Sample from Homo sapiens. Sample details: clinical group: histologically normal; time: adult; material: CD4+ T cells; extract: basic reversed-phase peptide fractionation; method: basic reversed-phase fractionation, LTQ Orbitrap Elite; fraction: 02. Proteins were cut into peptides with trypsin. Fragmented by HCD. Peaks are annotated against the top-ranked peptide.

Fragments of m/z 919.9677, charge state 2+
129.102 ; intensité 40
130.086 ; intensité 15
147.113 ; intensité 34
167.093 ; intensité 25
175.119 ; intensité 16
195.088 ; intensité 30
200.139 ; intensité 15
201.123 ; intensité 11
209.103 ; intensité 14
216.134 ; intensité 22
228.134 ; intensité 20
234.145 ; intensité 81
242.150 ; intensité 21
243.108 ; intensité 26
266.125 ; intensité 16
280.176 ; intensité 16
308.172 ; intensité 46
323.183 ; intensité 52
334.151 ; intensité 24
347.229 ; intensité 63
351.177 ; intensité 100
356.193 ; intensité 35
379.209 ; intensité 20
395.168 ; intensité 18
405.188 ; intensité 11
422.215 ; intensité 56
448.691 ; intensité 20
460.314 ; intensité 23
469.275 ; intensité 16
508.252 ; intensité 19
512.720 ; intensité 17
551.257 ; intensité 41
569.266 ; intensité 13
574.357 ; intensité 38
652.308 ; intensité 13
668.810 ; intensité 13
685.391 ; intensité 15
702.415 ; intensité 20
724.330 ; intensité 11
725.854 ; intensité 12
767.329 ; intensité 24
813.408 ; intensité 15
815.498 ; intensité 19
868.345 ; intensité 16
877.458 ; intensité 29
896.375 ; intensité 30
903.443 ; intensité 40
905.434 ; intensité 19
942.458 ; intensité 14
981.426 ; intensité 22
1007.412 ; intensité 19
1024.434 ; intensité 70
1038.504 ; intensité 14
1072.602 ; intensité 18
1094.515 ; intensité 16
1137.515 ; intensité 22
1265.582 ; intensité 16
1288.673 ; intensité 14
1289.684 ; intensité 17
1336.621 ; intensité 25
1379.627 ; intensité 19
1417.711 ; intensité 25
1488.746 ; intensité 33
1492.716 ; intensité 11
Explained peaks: 147.113: y1, 234.145: y2, 347.229: y3, 460.314: y4, 574.357: y5, 702.415: y6, 815.498: y7, 1072.602: y9, 1288.673: y11, 1417.711: y12, 1488.746: y13, 813.408: y14(2+), 351.177: b3, 422.215: b4, 551.257: b5, 652.308: b6, 767.329: b7, 896.375: b8, 448.691: b8(2+), 1024.434: b9, 512.720: b9(2+), 1137.515: b10, 569.266: b10(2+), 1265.582: b11, 1379.627: b12, 1492.716: b13, 130.086: y1-NH3, 216.134: y2-H2O, 685.391: y6-NH3, 1007.412: b9-NH3, 129.102: a1, 323.183: a3, 167.093: GH-CO internal, 195.088: GH internal, 200.139: NI-CO internal, 201.123: IS internal, 209.103: HA internal, 228.134: NI internal, 242.150: QL internal, 243.108: QN internal, 266.125: GHA internal, 356.193: LQN internal, 395.168: GHAE internal, 469.275: LQNI internal, 1289.684: y11 M+1
Top candidate: (+43.01)-LGHAETDEQLQNIISK, probability 99%
Molecular formula: C77H127N23O29; Theoretical neutral mass: 1837.9170 Da; Precursor mass error: +2.1 ppm; Matched intensity: 77%; Backbone bonds with an ion: 14 of 15; From protein: Proteasome adapter and scaffold protein ECM29 (ECPAS, Q5VYK3); Protein's organism: Homo sapiens; Observed mass: 1837.921 Da; Order not fixed by the main ion series: L1-G2